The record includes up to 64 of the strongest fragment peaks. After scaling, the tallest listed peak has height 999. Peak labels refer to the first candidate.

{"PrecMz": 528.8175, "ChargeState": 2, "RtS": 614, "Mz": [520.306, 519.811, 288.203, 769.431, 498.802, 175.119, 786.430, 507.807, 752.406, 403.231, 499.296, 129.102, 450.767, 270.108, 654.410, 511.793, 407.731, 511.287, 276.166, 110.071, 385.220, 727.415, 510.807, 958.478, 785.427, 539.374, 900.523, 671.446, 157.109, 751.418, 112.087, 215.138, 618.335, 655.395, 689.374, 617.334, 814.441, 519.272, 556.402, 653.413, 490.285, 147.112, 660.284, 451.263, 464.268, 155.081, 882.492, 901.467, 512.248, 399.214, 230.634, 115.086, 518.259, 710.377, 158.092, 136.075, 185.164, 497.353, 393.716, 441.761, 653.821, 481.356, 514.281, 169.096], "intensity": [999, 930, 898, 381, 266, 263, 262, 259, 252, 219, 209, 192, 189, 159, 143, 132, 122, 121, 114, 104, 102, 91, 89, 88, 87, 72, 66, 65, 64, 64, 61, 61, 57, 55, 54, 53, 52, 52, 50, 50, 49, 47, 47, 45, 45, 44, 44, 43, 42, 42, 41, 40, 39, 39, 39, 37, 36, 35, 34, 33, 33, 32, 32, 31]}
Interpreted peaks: {"112.087": "immonium R-NH3", "157.109": "y1-H2O+", "158.092": "y1-NH3+", "175.119": "y1+", "288.203": "y2+", "385.220": "b6++", "403.231": "y3+", "441.761": "b7++", "450.767": "y7++", "518.259": "y4+", "519.811": "precursor-H2O++", "520.306": "precursor-NH3++", "539.374": "b4+", "654.410": "b5+", "751.418": "b6-H2O+", "752.406": "b6-NH3+", "769.431": "b6+", "900.523": "y7+"}
Peptide call: RILRDDIR (confidence 99%)
Mods: none | Calculated mass: 1055.6200 Da | Intensity explained: 57% | Backbone bonds with an ion: 5 of 7 | Protein match: DNA polymerase III delta' subunit (Amuc_0612, B2UPH2) | Protein positions: 73-80 | Neutral mass: 1055.620 Da | Order not shown by the fragments: I2-R4

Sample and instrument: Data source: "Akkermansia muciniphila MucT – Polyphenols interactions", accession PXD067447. In terms of species, the sample is from Akkermansia muciniphila ATCC BAA-835. Recorded for this sample: strain: MucT (ATCC BAA-835); material: cells; medium: basal medium; treatment: vehicle control; time: 12 h. Digestion: trypsin. Spectra from Orbitrap Exploris 480, fragmentation method HCD.